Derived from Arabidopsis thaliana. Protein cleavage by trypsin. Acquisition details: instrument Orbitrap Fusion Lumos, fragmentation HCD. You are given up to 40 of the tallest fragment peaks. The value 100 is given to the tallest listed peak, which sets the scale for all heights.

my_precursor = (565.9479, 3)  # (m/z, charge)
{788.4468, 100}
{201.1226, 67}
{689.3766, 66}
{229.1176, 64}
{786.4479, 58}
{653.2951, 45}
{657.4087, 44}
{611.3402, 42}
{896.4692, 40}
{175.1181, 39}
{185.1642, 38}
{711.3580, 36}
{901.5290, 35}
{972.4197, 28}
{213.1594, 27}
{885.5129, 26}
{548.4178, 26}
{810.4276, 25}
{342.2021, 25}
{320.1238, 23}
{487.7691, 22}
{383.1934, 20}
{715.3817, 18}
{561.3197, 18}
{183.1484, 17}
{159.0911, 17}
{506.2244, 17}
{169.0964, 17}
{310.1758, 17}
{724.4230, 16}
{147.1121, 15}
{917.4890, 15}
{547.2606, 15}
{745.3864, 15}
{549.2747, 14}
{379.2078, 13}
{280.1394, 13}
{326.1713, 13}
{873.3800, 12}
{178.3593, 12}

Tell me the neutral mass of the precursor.
1694.822 Da [(m/z − 1.00728) × 3].

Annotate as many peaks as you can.
653.30 (b_5); 611.34 (y_5); 896.47 (y_8); 972.42 (b_8); 506.22 (b_4); 310.18 (y_2); 724.42 (y_6); 147.11 (y_1)

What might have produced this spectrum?
KDDFFFGDISTLYK - 99%
Apparently also in the isolation window: DLIVQC(+57.02)LLR, charge 2, m/z 565.32; its peaks: 175.12 (y_1); 229.12 (b_2); 342.20 (b_3); 561.32 (y_4); 689.38 (y_5); 788.45 (y_6); 901.53 (y_7)